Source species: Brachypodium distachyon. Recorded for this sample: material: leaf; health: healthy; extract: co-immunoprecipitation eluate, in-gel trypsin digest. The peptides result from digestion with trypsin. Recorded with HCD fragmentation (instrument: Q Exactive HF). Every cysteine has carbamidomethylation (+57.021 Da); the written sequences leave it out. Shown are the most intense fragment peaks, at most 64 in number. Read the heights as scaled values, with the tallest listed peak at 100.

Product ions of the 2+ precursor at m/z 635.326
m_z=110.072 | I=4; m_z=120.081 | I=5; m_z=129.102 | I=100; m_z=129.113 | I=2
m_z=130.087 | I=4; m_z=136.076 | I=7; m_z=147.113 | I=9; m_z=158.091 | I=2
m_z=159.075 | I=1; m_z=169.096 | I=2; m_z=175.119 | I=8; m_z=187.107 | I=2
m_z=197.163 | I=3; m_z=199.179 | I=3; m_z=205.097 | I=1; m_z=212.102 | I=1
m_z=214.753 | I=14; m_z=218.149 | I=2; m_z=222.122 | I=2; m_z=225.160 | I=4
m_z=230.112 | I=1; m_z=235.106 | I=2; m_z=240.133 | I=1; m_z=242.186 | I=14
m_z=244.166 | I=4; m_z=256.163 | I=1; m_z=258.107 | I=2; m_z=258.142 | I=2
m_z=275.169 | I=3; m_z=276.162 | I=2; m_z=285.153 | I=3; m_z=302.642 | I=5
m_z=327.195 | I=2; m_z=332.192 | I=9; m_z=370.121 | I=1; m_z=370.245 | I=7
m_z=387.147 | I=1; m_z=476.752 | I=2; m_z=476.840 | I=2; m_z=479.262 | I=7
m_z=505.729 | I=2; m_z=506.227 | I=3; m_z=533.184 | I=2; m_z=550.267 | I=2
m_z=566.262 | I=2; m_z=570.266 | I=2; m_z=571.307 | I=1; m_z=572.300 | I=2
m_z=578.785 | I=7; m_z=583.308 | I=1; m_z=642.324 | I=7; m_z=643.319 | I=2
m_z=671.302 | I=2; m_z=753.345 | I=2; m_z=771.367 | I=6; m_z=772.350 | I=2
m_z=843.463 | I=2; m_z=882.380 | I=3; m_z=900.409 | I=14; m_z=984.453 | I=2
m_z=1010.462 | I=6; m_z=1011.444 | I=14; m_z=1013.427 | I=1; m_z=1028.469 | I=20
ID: LKQEEYFGGAK
Match confidence: 0.99
Elemental formula: C58H88N14O18 | Calculated mass: 1268.6401 Da | Bonds covered: 10 of 10 | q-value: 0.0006 | Observed mass: 1268.637 Da | Order not fixed by the main ion series: none
Interpreted peaks:
m_z=110.072 | I=4 | ann=unknown; m_z=120.081 | I=5 | ann=immonium F; m_z=129.102 | I=100 | ann=y1-H2O; m_z=129.113 | I=2 | ann=unknown
m_z=130.087 | I=4 | ann=y1-NH3; m_z=136.076 | I=7 | ann=immonium Y; m_z=147.113 | I=9 | ann=y1; m_z=158.091 | I=2 | ann=unknown
m_z=159.075 | I=1 | ann=unknown; m_z=169.096 | I=2 | ann=unknown; m_z=175.119 | I=8 | ann=unknown; m_z=187.107 | I=2 | ann=unknown
m_z=197.163 | I=3 | ann=unknown; m_z=199.179 | I=3 | ann=unknown; m_z=205.097 | I=1 | ann=int FG; m_z=212.102 | I=1 | ann=unknown
m_z=214.753 | I=14 | ann=unknown; m_z=218.149 | I=2 | ann=y2; m_z=222.122 | I=2 | ann=unknown; m_z=225.160 | I=4 | ann=b2-NH3
m_z=230.112 | I=1 | ann=int QE-CO; m_z=235.106 | I=2 | ann=unknown; m_z=240.133 | I=1 | ann=y5++; m_z=242.186 | I=14 | ann=b2
m_z=244.166 | I=4 | ann=unknown; m_z=256.163 | I=1 | ann=unknown; m_z=258.107 | I=2 | ann=int QE; m_z=258.142 | I=2 | ann=y3-NH3
m_z=275.169 | I=3 | ann=y3; m_z=276.162 | I=2 | ann=unknown; m_z=285.153 | I=3 | ann=unknown; m_z=302.642 | I=5 | ann=unknown
m_z=327.195 | I=2 | ann=unknown; m_z=332.192 | I=9 | ann=y4; m_z=370.121 | I=1 | ann=unknown; m_z=370.245 | I=7 | ann=b3
m_z=387.147 | I=1 | ann=unknown; m_z=476.752 | I=2 | ann=unknown; m_z=476.840 | I=2 | ann=unknown; m_z=479.262 | I=7 | ann=y5
m_z=505.729 | I=2 | ann=y9-H2O++; m_z=506.227 | I=3 | ann=y9-NH3++; m_z=533.184 | I=2 | ann=unknown; m_z=550.267 | I=2 | ann=unknown
m_z=566.262 | I=2 | ann=unknown; m_z=570.266 | I=2 | ann=y10-NH3++; m_z=571.307 | I=1 | ann=unknown; m_z=572.300 | I=2 | ann=unknown
m_z=578.785 | I=7 | ann=y10++; m_z=583.308 | I=1 | ann=unknown; m_z=642.324 | I=7 | ann=y6; m_z=643.319 | I=2 | ann=unknown
m_z=671.302 | I=2 | ann=unknown; m_z=753.345 | I=2 | ann=unknown; m_z=771.367 | I=6 | ann=y7; m_z=772.350 | I=2 | ann=unknown
m_z=843.463 | I=2 | ann=unknown; m_z=882.380 | I=3 | ann=unknown; m_z=900.409 | I=14 | ann=y8; m_z=984.453 | I=2 | ann=unknown
m_z=1010.462 | I=6 | ann=y9-H2O; m_z=1011.444 | I=14 | ann=y9-NH3; m_z=1013.427 | I=1 | ann=unknown; m_z=1028.469 | I=20 | ann=y9